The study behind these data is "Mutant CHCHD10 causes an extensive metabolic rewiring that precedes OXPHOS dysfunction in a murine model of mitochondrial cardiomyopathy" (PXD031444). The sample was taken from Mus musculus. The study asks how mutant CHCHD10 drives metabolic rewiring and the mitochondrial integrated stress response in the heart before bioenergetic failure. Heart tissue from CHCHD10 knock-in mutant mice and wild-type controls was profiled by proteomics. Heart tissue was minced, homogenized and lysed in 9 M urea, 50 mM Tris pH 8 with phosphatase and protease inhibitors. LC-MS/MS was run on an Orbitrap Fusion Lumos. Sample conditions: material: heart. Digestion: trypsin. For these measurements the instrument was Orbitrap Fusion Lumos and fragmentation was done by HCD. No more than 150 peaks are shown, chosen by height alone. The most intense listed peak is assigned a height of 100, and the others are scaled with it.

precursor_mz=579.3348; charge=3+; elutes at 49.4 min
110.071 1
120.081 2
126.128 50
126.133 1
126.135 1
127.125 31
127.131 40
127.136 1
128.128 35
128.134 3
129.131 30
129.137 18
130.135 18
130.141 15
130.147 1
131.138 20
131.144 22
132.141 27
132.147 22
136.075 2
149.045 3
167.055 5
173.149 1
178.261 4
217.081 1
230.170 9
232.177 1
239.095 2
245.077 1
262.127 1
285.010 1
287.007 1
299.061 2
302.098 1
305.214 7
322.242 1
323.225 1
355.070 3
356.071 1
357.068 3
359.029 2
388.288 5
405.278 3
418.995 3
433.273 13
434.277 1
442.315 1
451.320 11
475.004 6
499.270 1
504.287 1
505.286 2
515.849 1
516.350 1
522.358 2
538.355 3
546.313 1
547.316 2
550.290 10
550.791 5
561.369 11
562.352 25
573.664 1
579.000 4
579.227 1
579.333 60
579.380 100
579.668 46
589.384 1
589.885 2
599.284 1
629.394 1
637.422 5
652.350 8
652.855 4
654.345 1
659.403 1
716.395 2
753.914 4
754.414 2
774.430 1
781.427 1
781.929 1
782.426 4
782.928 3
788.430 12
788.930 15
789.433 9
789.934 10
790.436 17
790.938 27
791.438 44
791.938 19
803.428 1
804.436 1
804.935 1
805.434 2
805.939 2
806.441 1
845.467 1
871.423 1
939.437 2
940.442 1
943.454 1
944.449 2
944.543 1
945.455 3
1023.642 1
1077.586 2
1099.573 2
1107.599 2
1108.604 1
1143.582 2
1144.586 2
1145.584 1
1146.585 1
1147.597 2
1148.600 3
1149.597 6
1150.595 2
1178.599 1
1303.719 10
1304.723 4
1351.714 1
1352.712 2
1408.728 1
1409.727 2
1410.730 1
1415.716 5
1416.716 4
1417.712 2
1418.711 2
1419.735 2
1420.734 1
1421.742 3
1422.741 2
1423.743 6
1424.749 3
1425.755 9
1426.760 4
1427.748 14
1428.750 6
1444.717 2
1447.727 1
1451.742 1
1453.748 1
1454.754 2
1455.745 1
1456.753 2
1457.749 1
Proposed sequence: (+304.21)-QPVYVADVSK(+304.21) and a sodium ion in place of a proton (+21.982 Da), position not fixed by the fragments (0.40); else something else (0.60)
Precursor neutral mass: 1734.983 Da
Peak labels: y1 (451.320); y2 (538.355); y3 (637.422); y4 (774.430); y5 (845.467); y6 (944.543); y7 (1107.599); y9 (1303.719); b1 (433.273); b3 (629.394); b7 (1099.573); a1 (405.278); p-NH3+++ (573.664); p+++ (579.333); Imm-Y (136.075); intact tag (305.214); tag reporter (126.128); tag reporter (126.133); tag reporter (126.135); tag reporter (127.125); tag reporter (127.131); tag reporter (127.136); tag reporter (128.128); tag reporter (128.134); tag reporter (129.131); tag reporter (129.137); tag reporter (130.135); tag reporter (130.141); tag reporter (130.147); tag reporter (131.138); tag reporter (131.144); tag reporter (132.141); tag reporter (132.147); b1 isotope (434.277); p+++ isotope (579.668); y7 isotope (1108.604); y9 isotope (1304.723)